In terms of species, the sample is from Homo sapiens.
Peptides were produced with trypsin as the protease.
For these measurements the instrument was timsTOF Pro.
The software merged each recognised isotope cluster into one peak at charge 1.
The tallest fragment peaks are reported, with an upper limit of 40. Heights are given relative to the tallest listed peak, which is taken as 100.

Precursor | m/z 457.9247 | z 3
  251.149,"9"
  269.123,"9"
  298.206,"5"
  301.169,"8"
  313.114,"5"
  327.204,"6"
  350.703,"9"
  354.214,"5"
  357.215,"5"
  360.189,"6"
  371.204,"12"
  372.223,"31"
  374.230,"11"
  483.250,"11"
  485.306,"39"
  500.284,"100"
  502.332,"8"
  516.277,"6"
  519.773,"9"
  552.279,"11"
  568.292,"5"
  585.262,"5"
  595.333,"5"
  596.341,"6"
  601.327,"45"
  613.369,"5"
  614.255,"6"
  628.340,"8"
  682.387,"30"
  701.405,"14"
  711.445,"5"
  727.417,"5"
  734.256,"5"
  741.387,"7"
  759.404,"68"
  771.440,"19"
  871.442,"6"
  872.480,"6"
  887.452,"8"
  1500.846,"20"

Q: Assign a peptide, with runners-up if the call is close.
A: KTAALQSATPVER [0.99]

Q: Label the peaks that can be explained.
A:
  301.169 y5^2+
  350.703 b7^2+
  354.214 b4-H2O
  357.215 internal-TAAL
  371.204 y7-H2O^2+
  372.223 b4
  483.250 y4-NH3
  485.306 b5
  500.284 y4
  596.341 b6-NH3
  601.327 y5
  613.369 b6
  682.387 b7-H2O
  741.387 y7-H2O
  759.404 y7
  771.440 b8
  872.480 b9
  887.452 y8

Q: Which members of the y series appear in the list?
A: y4, y5, y7 and y8.

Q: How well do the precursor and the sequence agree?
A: From the calculated m/z, 457.9245, an error of +0.4 ppm follows.

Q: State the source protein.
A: Dystrophin (DMD, P11532), residues 2059 to 2071.

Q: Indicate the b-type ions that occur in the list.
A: b4, b5, b6, b7, b8 and b9.